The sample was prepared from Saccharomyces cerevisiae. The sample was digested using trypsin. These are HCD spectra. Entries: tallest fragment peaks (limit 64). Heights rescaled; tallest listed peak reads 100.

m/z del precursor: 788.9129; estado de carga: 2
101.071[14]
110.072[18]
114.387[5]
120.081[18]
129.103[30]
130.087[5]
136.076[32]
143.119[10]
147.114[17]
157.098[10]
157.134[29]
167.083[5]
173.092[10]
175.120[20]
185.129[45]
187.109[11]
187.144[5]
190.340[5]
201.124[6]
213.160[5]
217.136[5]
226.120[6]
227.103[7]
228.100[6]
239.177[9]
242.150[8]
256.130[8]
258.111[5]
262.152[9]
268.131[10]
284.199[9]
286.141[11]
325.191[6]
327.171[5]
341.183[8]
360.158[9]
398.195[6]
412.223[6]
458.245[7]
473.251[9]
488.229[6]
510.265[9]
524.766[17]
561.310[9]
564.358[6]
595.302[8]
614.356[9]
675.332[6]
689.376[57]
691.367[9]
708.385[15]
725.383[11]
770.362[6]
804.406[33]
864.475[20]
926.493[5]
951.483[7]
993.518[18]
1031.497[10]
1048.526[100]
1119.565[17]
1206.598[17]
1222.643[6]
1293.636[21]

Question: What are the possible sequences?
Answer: LAVSSAPFN(+0.98)QWLSR
Confidence: high, 98%

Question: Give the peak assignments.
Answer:
1048.526 → y8
689.376 → y5
185.129 → b2
804.406 → y6
157.134 → a2
1293.636 → y11
175.120 → y1
120.081 → immonium F
524.766 → y8 2+
1119.565 → y9
1206.598 → y10
101.071 → immonium Q
187.109 → internal VS
1031.497 → y8-NH3
360.158 → internal PFN(+0.98)
262.152 → y2
284.199 → b3
256.130 → internal SAP
201.124 → internal LS

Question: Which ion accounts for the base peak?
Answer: The ion observed at m/z 1048.526 is y8. It represents the last 8 residues (PFNQWLSR), charge 1+.

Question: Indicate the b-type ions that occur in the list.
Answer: b2 and b3.

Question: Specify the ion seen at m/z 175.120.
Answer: m/z 175.120, ion y1, the last residue (R), charge 1+.